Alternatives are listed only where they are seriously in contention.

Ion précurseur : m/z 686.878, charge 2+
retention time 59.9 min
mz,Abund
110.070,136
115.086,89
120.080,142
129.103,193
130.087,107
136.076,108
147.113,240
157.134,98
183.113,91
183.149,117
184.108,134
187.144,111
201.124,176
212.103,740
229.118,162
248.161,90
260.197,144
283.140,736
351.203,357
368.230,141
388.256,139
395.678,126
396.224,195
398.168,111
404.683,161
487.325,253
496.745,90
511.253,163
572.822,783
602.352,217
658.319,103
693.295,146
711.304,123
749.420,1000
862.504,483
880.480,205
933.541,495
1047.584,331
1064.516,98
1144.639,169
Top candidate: LDPNAIFDVQIK
ID confidence: firm
Mods: none; Matched intensity: 76%; Species: Photorhabdus laumondii; Neutral mass: 1371.741 Da
Identified fragments: 147.113 [y1] | 260.197 [y2] | 388.256 [y3] | 487.325 [y4] | 602.352 [y5] | 749.420 [y6] | 862.504 [y7] | 933.541 [y8] | 1047.584 [y9] | 1144.639 [y10] | 572.822 [y10^2] | 229.118 [b2] | 511.253 [b5] | 129.103 [y1-18] | 130.087 [y1-17] | 201.124 [a2] | 184.108 [internal PN-28] | 212.103 [internal PN] | 283.140 [internal PNA] | 396.224 [internal PNAI] | 398.168 [internal DPNA] | 658.319 [internal PNAIFD] | 120.080 [imm(F)]

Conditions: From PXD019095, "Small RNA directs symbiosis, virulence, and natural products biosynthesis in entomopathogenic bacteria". The sample material stems from Photorhabdus laumondii. Peptides were generated by digestion with trypsin. Note that the instrument was Q Exactive.